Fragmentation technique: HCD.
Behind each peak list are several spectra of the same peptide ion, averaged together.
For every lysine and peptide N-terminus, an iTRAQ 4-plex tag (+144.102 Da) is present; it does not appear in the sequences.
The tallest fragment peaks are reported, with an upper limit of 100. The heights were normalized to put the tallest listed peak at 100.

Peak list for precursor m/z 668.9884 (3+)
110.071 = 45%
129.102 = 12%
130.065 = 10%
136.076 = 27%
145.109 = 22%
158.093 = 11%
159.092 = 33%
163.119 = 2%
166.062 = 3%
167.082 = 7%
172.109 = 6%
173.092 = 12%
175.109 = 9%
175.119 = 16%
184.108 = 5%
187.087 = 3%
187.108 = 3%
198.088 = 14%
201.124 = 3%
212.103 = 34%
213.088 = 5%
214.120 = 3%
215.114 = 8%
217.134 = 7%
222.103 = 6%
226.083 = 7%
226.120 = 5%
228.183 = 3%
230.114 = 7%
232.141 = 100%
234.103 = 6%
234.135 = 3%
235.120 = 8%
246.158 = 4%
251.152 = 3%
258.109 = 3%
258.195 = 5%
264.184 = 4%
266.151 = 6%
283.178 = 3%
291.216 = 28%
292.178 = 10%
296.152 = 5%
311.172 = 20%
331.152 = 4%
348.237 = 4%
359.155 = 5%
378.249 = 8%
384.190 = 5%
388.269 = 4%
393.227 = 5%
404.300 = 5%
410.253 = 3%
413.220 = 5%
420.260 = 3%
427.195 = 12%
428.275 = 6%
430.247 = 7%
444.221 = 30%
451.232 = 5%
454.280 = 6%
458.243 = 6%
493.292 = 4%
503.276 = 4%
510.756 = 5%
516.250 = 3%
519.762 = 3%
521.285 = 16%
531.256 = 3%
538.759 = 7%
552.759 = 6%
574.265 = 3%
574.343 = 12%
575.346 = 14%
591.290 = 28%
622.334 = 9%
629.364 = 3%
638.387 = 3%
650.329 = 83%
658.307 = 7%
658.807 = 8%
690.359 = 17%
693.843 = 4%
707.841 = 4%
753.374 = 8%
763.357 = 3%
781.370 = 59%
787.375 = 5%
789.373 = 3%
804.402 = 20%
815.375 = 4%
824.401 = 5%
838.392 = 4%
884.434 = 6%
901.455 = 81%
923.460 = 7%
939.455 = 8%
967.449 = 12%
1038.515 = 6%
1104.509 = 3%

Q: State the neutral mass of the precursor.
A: 2003.943 Da, the result of (m/z minus 1.00728) times 3.

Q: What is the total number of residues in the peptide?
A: It contains 15 residues.

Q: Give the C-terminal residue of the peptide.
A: Arginine (R)

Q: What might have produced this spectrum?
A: FTQEMWHPNVFPDGR
P(correct): 0.99

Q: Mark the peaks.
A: immonium H at 110.07, tag ion at 145.11, y1-NH3 at 158.09, immonium W at 159.09, y1 at 175.12, PN-CO internal at 184.11, PN internal at 212.10, PD internal at 213.09, NV internal at 214.12, y2-NH3 at 215.11, TQ internal at 230.11, y2 at 232.14, HP internal at 235.12, QE internal at 258.11, a1 at 264.18, b1 at 292.18, y5(2+) at 296.15, PNV internal at 311.17, TQE internal at 359.16, b2 at 393.23, y4-NH3 at 427.20, y4 at 444.22, y8(2+) at 451.23, PNVF internal at 458.24, a3 at 493.29, b3-H2O at 503.28, y9-H2O(2+) at 510.76, y9(2+) at 519.76, b3 at 521.29, b7(2+) at 552.76, y5-NH3 at 574.27, y5 at 591.29, a4 at 622.33, b4 at 650.33, b9(2+) at 658.31, b9(2+) M+1 at 658.81, y6 at 690.36, b10(2+) at 707.84, a5 at 753.37, b5-H2O at 763.36, b5 at 781.37, y7-NH3 at 787.38, y7 at 804.40, y8-NH3 at 884.43, y8 at 901.46, a6 at 939.46, b6 at 967.45, y9 at 1038.52, b7 at 1104.51

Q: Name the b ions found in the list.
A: b1, b2, b3, b4, b5, b6, b7, b9 and b10.

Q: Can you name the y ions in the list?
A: y1, y2, y4, y5, y6, y7, y8 and y9.